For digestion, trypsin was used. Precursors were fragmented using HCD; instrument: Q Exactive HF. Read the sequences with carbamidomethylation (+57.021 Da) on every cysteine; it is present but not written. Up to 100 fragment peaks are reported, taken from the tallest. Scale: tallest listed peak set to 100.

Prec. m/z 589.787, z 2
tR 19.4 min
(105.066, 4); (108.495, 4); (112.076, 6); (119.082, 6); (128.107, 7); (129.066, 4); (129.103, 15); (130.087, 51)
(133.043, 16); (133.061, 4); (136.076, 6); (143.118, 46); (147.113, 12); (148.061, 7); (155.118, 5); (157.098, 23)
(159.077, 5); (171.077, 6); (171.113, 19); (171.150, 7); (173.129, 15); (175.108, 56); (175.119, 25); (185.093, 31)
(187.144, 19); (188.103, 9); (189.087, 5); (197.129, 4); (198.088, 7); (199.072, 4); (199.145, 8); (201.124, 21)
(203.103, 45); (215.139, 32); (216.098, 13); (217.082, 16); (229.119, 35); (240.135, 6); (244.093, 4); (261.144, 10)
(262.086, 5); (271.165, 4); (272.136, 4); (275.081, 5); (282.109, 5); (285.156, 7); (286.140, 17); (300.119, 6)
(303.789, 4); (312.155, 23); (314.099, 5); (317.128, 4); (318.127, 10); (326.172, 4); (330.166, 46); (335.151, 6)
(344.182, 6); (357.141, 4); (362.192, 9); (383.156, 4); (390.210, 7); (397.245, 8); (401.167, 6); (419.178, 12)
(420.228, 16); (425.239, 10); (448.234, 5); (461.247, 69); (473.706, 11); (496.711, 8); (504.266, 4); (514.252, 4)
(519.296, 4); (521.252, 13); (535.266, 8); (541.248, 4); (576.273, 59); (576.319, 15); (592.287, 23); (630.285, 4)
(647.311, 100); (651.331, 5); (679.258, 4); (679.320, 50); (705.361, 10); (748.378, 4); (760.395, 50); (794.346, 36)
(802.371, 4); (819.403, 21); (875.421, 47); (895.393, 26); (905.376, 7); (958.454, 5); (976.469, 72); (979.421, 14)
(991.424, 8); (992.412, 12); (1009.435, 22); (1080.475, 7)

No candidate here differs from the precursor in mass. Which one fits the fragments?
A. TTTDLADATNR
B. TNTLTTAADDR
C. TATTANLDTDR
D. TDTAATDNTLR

Answer: A (TTTDLADATNR).

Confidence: 99%
Peak annotations:
y6 647.311
y9 976.469
y4 461.247
y5 576.273
a2 175.108
y7 760.395
y8 875.421
TDL internal 330.166
b2 203.103
b2-18 185.093
y1 175.119
TDL-18 internal 312.155
b3-18 286.140
b4 419.178
TTD internal 318.127
y3 390.210
b4-18 401.167
TTD-18 internal 300.119
y9-18 958.454
y6-17 630.285
b5-18 514.252
y2-17 272.136